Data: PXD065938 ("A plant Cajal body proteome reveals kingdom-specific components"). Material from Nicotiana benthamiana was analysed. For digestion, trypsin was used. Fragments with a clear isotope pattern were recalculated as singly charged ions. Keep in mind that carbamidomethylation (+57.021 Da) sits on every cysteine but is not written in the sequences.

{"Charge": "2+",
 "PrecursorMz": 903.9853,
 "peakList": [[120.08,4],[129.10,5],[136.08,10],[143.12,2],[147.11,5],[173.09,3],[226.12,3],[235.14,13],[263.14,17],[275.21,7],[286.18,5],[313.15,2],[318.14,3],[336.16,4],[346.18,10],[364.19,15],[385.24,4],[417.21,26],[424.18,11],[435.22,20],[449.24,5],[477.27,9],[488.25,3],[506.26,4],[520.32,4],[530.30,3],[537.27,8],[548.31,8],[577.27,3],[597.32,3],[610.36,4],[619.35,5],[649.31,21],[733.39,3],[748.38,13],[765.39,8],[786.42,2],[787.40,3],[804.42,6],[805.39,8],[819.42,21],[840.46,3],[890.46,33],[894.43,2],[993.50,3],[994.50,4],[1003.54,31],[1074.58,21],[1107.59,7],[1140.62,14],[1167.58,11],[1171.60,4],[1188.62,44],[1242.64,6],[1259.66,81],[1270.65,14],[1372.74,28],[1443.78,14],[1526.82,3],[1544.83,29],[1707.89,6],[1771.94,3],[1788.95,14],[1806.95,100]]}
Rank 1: VYTAIANALAAVGDSDKK (confidence 0.99)
Modifications: none | Chemical formula: C79H131N21O27 | Calculated mass: 1805.9523 Da | Intensity explained: 82% | Cleavages seen: 15 of 17 | From protein: KH domain-containing protein At4g18375 (LOC107814867, A0A1S4C453) | Neutral mass: 1805.956 Da | Order taken from the database: G13-D14, S15-D16
Assignments: [(129.10, "y1-H2O"), (136.08, "Imm-Y"), (147.11, "y1"), (173.09, "internal-TA"), (235.14, "a2"), (263.14, "b2"), (275.21, "y2"), (286.18, "internal-TAI"), (318.14, "internal-YTA-H2O"), (336.16, "internal-YTA"), (346.18, "b3-H2O"), (364.19, "b3"), (417.21, "b4-H2O"), (435.22, "b4"), (449.24, "internal-YTAI"), (477.27, "y4"), (520.32, "a5"), (530.30, "b5-H2O"), (548.31, "b5"), (619.35, "b6"), (649.31, "y6"), (733.39, "b7"), (748.38, "y7"), (786.42, "b8-H2O"), (787.40, "b8-NH3"), (804.42, "b8"), (819.42, "y8"), (890.46, "y9"), (1003.54, "y10"), (1074.58, "y11"), (1171.60, "y12-NH3"), (1188.62, "y12"), (1242.64, "y13-NH3"), (1259.66, "y13"), (1372.74, "y14"), (1443.78, "y15"), (1526.82, "y16-H2O"), (1544.83, "y16"), (1707.89, "y17"), (1806.95, "precursor")]